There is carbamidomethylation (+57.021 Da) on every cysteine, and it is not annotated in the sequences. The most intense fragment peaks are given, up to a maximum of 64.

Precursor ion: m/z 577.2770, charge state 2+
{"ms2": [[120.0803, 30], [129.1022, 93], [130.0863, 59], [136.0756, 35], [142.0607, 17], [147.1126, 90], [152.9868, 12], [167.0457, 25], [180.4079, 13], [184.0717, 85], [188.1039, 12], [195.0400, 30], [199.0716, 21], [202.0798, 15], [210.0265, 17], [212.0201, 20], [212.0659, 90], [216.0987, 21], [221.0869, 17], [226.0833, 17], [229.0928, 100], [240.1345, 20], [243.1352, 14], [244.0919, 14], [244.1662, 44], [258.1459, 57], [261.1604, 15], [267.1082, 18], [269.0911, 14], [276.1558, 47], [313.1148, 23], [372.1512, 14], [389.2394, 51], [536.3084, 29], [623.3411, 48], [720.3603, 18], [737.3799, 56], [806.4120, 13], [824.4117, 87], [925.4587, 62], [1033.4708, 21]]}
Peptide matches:
#1 NNTSNSFLEK, 0.99
Modified residues: none
Formula: C48H76N14O19
Theoretical neutral mass: 1152.5411 Da
Mass error: -1.4 ppm
Share of listed intensity explained: 75%
Cleavages seen: 8 of 9
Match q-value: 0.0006
Measured neutral mass: 1152.539 Da
Order taken from the database: none
Fragment assignments: immonium F 120.0803, y1-H2O+ 129.1022, y1-NH3+ 130.0863, y1+ 147.1126, SN-H2O internal 184.0717, NT-CO internal 188.1039, SN internal 202.0798, b2-NH3+ 212.0659, NT internal 216.0987, b2+ 229.0928, LE internal 243.1352, y2-H2O+ 258.1459, FL internal 261.1604, y2+ 276.1558, b3-NH3+ 313.1148, y3+ 389.2394, y4+ 536.3084, y5+ 623.3411, y6-NH3+ 720.3603, y6+ 737.3799, y7-H2O+ 806.4120, y7+ 824.4117, y8+ 925.4587

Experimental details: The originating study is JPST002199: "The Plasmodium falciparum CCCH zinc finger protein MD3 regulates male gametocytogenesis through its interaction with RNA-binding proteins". The sample: organism: Plasmodium falciparum. Proteins were proteolysed with trypsin. MS/MS fragmentation: HCD.